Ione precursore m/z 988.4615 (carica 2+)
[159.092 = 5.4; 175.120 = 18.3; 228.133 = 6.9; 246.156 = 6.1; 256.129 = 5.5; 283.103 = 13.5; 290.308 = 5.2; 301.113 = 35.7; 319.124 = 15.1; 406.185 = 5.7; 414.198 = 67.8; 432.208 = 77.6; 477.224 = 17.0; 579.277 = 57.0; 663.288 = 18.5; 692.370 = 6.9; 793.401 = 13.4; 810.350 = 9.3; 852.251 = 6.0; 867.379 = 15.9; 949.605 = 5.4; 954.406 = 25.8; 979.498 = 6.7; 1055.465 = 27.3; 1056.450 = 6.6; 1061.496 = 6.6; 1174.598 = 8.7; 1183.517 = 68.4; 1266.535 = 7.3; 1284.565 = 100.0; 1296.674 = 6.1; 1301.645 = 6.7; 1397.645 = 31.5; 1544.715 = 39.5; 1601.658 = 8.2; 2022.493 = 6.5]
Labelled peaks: y1 175.120, y2 246.156, y3 406.185, y4 477.224, y6 663.288, y7 810.350, y8 867.379, y9 954.406, y10 1055.465, y12 1183.517, y13 1284.565, y14 1397.645, y15 1544.715, b3 319.124, b4 432.208, b5 579.277, b7 793.401, b3-H2O 301.113, b4-H2O 414.198
Plausible peptides:
1. (carb)-SSTLFITGATSGFGEAC(cam)AR | 0.90
Modifications: carbamylation on the N-terminus and carbamidomethylation on C17; Share of listed intensity explained: 85%; Bonds covered: 14 of 18; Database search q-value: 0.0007

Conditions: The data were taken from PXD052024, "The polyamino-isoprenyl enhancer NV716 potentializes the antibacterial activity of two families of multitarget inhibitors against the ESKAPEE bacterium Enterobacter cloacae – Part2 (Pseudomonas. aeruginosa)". The sample originates from Pseudomonas aeruginosa BWHPSA046. Sample details: strain: PAO1; material: total cell lysate; extract: streptavidin enrichment of desthiobiotin-clicked proteins. Proteins were digested with trypsin. Note that the instrument was Q Exactive Plus. Fragment peaks have been charge-reduced to 1+ wherever their charge could be determined.